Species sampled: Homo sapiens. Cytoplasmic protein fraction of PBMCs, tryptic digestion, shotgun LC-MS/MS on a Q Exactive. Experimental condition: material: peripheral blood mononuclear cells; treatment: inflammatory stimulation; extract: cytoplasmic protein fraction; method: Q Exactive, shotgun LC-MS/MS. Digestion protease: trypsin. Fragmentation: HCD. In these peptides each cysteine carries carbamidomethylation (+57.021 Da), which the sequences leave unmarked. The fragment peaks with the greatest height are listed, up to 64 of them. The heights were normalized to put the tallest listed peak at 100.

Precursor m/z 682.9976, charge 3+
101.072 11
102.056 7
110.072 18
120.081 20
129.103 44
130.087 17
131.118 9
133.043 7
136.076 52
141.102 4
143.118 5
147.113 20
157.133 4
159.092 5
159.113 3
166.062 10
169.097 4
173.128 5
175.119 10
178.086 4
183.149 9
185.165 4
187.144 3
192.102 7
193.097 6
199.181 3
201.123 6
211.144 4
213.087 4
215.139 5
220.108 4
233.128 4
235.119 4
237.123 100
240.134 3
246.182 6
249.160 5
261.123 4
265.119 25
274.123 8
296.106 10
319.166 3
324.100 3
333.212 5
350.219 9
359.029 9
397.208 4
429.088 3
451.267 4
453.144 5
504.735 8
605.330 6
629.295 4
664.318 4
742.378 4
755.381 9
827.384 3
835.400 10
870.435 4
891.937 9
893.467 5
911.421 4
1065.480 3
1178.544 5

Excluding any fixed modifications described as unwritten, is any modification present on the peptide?
No, none to report.

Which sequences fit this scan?
  TYLCYEVERLDNGTSVK, probability 0.99

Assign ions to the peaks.
y1 at 147.113, y2 at 246.182, y3 at 333.212, y6 at 605.330, y13^2+ at 755.381, y14^2+ at 835.400, y15^2+ at 891.937, b2 at 265.119, b10^2+ at 664.318, y1-H2O at 129.103, y1-NH3 at 130.087, a2 at 237.123, int. LC at 274.123, int. CY-CO at 296.106, int. CY at 324.100, int. CYE at 453.144, imm. E at 102.056, imm. C(cam) at 133.043, imm. Y at 136.076

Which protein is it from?
DNA dC->dU-editing enzyme APOBEC-3A (APOBEC3A, P31941), residues 31 to 47.